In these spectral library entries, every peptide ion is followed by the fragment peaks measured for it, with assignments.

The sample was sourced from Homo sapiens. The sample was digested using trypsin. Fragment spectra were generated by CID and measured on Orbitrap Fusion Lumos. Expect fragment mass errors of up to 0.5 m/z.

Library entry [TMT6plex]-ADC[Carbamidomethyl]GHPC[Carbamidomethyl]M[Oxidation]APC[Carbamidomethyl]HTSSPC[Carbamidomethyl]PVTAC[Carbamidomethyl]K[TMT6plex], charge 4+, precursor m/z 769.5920
376.3 7 y1
416.2 12 b2
452.9 23 y6^2
536.4 41 y2
537.4 11 y2 M+1
581.3 58 y8^2 or b13^3
582.1 11
604.1 11
607.4 40 y3
608.4 11 y3 M+1
610.0 12 b14^3
612.0 6
623.5 11 b9^2
627.1 23
633.3 37 b4
639.1 16 b15^3
665.5 9
694.4 19
703.6 12
707.7 6
708.5 83 y4
709.5 23 y4 M+1
715.6 22
718.9 19 y11^2
724.9 100 b17^3
726.5 9
727.1 7
738.3 11
742.4 19 a5
744.7 8
748.6 10
749.4 8
752.1 12 b11^2
753.8 66
757.5 7
760.8 17
780.9 24
784.4 7
790.4 72 b19^3
799.9 6
807.5 7 y5
818.0 47
820.6 15 b12^2
823.9 29 b20^3
841.7 27
847.7 15 b21^3
870.9 7 b13^2
887.7 15 y21^3 or y6-NH3
901.2 6
904.6 50 y6
905.6 24 y6 M+1
906.5 6
916.2 7 y14^2
940.1 15
949.2 39 b15-H2O^2
958.1 27 b15^2
958.9 6
1041.1 18
1086.4 8 b17^2
1087.1 27
1161.6 17 y8
1162.6 12 y8 M+1
1184.8 7 b19^2
1335.7 6 y10
How sure: 0.99

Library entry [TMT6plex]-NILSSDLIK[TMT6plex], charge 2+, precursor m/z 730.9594
230.2 14
316.3 8 a1
344.3 36 b1
376.3 59 y1
429.3 24 a2
430.3 6
457.3 42 b2
489.4 15 y2
523.4 6
529.5 7
560.5 4
563.0 9
570.4 43 b3
592.5 5
602.5 92 y3
603.3 5
612.6 7
620.7 8
638.2 5
643.3 5
652.5 9
657.5 18 b4
664.5 5
695.2 5
699.0 22
709.7 7
710.5 9
711.6 5
712.8 10
714.6 12
716.1 34
717.6 24 y4
718.6 4 y4 M+1
719.6 7
722.2 63 p-H2O^2
744.4 6 b5
762.5 5
804.6 21 y5
816.5 8
858.8 5
859.6 100 b6
873.9 7
891.6 52 y6
899.4 4
931.7 6
932.7 9
972.7 32 b7
998.6 4
999.7 7
1004.7 70 y7
1005.6 7 y7 M+1
1017.9 4
1018.7 6
1031.7 5
1085.8 41 b8
1103.7 7
1117.8 23 y8
1231.9 17
1285.9 4
1302.8 36
1303.8 34
1304.8 12
1305.9 25
1306.8 26
How sure: 0.99

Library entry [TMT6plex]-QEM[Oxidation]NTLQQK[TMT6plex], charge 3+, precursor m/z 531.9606
244.0 3
252.7 4 y2^2
299.6 5
307.9 27
316.8 29 y3^2
373.3 9 y4^2
375.1 3
376.3 45 y1
411.3 4
416.3 23 b5-H2O^2
423.8 3 y5^2
425.3 46 b5^2
445.1 4
458.5 8
459.4 9 a2
460.2 3
468.0 6
472.1 5
472.8 100 b6-H2O^2
474.1 3
481.8 45 b6^2
482.7 4
485.7 4
487.4 8
493.4 4
496.3 6
499.3 13
501.1 4
502.2 6
504.4 64 y2
505.7 22
509.1 4
510.1 7
510.8 27
511.9 5
514.1 49
515.0 10
516.1 7
517.3 7
520.2 44
521.1 13
523.1 17
525.0 5
526.0 17 p-H2O^3
536.8 6 b7-H2O^2
545.8 10
564.1 5
601.2 8
609.9 31 b8^2
614.4 3 y3-H2O
615.4 9 y3-NH3
632.5 82 y3
633.4 4 y3 M+1
634.4 4
637.0 6
710.3 5
718.7 6
719.5 4
745.5 7 y4
748.4 5 b4
831.4 8 b5-H2O
849.4 30 b5
962.6 29 b6
1090.6 3 b7
How sure: 0.99

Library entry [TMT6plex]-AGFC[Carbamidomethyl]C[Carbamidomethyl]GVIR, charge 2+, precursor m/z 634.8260
230.3 27
271.2 11 y2-NH3
273.3 12 a1
301.3 18 b1
322.2 14
333.2 9
350.6 4
358.3 12 b2
367.7 5
376.3 10
396.3 25
430.3 5
441.8 4
444.4 10 y4
477.4 14 a3
505.4 22 b3
522.3 4
523.4 12
574.4 4
575.7 4
577.1 7
580.4 6
587.4 3 y5-NH3
589.4 45
599.5 5
602.6 18
603.7 5
604.4 14 y5
607.5 4
608.4 5
612.0 5
613.8 24
617.0 9
618.4 7
620.6 4
622.7 4
623.4 9
626.0 35 p-H2O^2
665.4 15 b4
690.7 23
734.4 5
755.6 4
764.4 23 y6
797.4 7 a5
825.5 18 b5
838.6 4
839.6 6
882.5 48 b6
911.5 13 y7
953.5 17 a7
968.5 69 y8
980.9 5
981.6 100 b7
1039.6 36
1066.7 5 a8
1093.6 5
1094.6 63 b8
1095.7 4 b8 M+1
1096.6 4
1110.7 57
1111.6 61
1112.6 37
1113.6 45
1114.6 43
How sure: 0.99

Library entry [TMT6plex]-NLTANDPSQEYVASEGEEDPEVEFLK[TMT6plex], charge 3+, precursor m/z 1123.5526
376.3 26 y1
457.4 10 b2
489.4 13 y2
546.0 17 y7^2
558.4 14 b3
603.3 9
629.4 10 b4
636.5 34 y3
637.5 8 y3 M+1
650.6 42 b10^2
718.3 10
732.1 27
743.6 19 b5
761.2 13 y11^2
765.5 53 y4
766.6 18 y4 M+1
781.7 38 b12^2
808.4 10
817.2 55 b13^2
858.5 40 b6
859.5 17 b6 M+1
860.6 9
864.6 12 y5
865.5 9
868.9 15 y13^2
869.6 12
904.8 21 y14^2
916.2 15 b15-H2O^2
1018.5 8
1024.6 10 b8-H2O
1035.8 8 y16^2
1073.8 10
1082.9 23 b18^2
1090.7 100 y7
1091.7 48 y7 M+1
1102.6 10
1170.7 14 b9
1205.7 89 y8
1206.7 51 y8 M+1
1256.5 13 y20^2
1299.7 27 b10
1300.6 13 b10 M+1
1302.6 11 b22^2
1303.3 37
1334.8 34 y9
1335.8 26 y9 M+1
1358.7 10
1367.5 19 b23^2
1432.5 8
1441.0 36 b24^2
1462.8 28 b11
1463.8 27 y10
1488.9 12
1497.7 90 b25^2
1520.8 38 y11
1521.8 41 y11 M+1
1561.8 67 b12
1562.8 46 b12 M+1
1632.9 44 b13
1633.8 44 b13 M+1
1719.9 14 b14
1720.9 10 b14 M+1
1849.0 14 b15
1849.9 16 b15 M+1
How sure: 0.99